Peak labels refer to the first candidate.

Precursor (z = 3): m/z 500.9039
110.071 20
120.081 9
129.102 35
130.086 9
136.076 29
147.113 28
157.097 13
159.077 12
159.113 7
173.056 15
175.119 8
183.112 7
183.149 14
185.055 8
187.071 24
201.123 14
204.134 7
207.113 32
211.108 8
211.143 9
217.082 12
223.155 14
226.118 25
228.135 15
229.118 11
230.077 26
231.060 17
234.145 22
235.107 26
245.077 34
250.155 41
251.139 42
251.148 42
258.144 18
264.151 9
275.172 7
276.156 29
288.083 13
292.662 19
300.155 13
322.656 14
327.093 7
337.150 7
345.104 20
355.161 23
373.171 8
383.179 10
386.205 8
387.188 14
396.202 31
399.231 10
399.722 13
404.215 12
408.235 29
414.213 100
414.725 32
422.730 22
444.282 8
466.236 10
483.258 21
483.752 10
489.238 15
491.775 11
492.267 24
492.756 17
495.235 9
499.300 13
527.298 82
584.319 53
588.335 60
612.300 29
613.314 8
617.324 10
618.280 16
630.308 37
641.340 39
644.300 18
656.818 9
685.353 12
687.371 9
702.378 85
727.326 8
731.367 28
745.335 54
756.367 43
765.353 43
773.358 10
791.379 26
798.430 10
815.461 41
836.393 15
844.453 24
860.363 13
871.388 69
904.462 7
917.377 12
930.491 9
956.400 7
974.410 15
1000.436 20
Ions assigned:
147.113,y1
276.156,y2
404.215,y3
251.139,y4++
630.308,y5
745.335,y6
373.171,y6++
860.363,y7
917.377,y8
974.410,y9
251.148,b2
414.213,b3
527.298,b4
264.151,b4++
584.319,b5
292.662,b5++
641.340,b6
756.367,b7
871.388,b8
1000.436,b9
129.102,y1-H2O
130.086,y1-NH3
258.144,y2-H2O
386.205,y3-H2O
387.188,y3-NH3
483.258,y4-H2O
612.300,y5-H2O
727.326,y6-H2O
956.400,y9-H2O
396.202,b3-H2O
223.155,a2
499.300,a4
173.056,int GD
217.082,int DE-CO
226.118,int PQ
228.135,int IGG
230.077,int GGD
231.060,int DD
245.077,int DE
288.083,int GDD
337.150,int EPQ-H2O
345.104,int GGDD
355.161,int EPQ
110.071,imm H
136.076,imm Y
Ranking: {"HLYIGGDDEPQEK": "near certain, 99%"}
Molecular formula: C65H97N17O24
Error: +0.4 ppm
Matched intensity: 55%
Cleavages seen: 11 of 12

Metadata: Sample conditions: run type: standard. The spectra were recorded with HCD fragmentation. The peptides are synthetic standards.